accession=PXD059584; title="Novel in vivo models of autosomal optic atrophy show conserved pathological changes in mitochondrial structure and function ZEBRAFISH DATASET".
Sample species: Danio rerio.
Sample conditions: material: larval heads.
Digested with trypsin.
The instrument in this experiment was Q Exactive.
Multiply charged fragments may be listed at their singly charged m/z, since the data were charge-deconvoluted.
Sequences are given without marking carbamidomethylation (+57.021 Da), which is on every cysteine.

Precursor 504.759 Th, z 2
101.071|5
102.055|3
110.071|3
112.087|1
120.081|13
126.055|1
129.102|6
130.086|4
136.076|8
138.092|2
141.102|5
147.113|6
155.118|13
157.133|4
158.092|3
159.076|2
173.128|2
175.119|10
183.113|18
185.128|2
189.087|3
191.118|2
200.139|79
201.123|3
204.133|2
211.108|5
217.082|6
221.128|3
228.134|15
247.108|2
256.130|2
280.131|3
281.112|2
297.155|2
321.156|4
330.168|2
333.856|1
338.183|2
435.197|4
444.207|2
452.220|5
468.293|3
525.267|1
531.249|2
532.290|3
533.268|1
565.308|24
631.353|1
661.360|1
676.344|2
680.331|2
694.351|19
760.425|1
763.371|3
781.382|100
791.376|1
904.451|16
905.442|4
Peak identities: 175.119 (y(1) +R); 338.183 (y(2) +Y); 452.220 (y(3) +N); 565.308 (y(4) +L); 694.351 (y(5) +E); 781.382 (y(6) +S); 228.134 (b(2) +NL); 444.207 (b(4) +SE); 158.092 (y(1)-NH3); 321.156 (y(2)-NH3); 435.197 (y(3)-NH3); 676.344 (y(5)-H2O); 763.371 (y(6)-H2O); 211.108 (b(2)-NH3); 297.155 (b(3)-H2O); 200.139 (a(2)); 173.128 (int. LS-CO); 183.113 (int. LS-H2O); 189.087 (int. SE-CO); 201.123 (int. LS); 217.082 (int. SE); 330.168 (int. LSE); 102.055 (E immonium); 112.087 (R-NH3 immonium); 136.076 (Y immonium)
Best hit: NLSELNYR 99%
Calculated mass: 1007.5036 Da
Bonds covered: 6 of 7
From protein: Nebulin isoform X1 (neb, A0AC58GGB3)
Location: 4636-4643
Neutral mass: 1007.503 Da
Residues the ladder does not order: N1-L2